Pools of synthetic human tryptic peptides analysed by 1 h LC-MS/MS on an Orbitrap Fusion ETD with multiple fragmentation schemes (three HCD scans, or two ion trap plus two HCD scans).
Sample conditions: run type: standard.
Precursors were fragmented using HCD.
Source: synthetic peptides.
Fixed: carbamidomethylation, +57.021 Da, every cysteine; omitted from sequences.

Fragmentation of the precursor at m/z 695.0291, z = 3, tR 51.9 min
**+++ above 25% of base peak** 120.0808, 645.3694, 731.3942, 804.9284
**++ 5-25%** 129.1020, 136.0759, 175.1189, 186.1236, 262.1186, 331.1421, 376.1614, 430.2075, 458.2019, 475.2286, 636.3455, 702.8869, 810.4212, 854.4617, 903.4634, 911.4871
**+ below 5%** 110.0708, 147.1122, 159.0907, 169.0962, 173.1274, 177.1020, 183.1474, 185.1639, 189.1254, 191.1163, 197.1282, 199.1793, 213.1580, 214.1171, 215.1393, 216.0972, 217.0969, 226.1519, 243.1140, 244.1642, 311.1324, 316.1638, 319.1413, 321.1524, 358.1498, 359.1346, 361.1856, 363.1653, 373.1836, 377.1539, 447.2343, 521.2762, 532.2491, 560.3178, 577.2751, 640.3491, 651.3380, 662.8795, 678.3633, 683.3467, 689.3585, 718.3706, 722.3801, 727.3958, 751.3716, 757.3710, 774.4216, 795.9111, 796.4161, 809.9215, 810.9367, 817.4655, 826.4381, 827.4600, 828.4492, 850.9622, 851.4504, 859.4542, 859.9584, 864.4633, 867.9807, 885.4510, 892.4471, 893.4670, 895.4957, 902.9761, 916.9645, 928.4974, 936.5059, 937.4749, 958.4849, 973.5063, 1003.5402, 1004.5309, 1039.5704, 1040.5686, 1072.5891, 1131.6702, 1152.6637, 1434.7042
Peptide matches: {"GGFNVFGDGLVRLDGQLYR": 0.99}
Elemental formula: C94H143N27O27
Monoisotopic mass: 2082.0647 Da
Mass error: +0.4 ppm
Bond coverage: 11 of 18
Order not shown by the fragments: G1-F3, G9-L10, V11-R12, G15-Y18
Labelled peaks:
immonium F	120.0808
immonium Y	136.0759
y1	175.1189
int LV-CO	185.1639
int NV-CO	186.1236
int LV	213.1580
int NV	214.1171
b3	262.1186
int GFN	319.1413
y2-NH3	321.1524
b4-H2O	358.1498
b4-NH3	359.1346
int FNV	361.1856
b4	376.1614
a5	447.2343
b5-NH3	458.2019
b5	475.2286
y9++	560.3178
y5	636.3455
y11++	645.3694
precursor-NH3+++	689.3585
y12++	702.8869
y13++	731.3942
y6	751.3716
y14-NH3++	796.4161
y14++	804.9284
y15++	854.4617
y7	864.4633
y16-NH3++	902.9761
y16++	911.4871
y8-NH3	1003.5402
y18-H2O++	1004.5309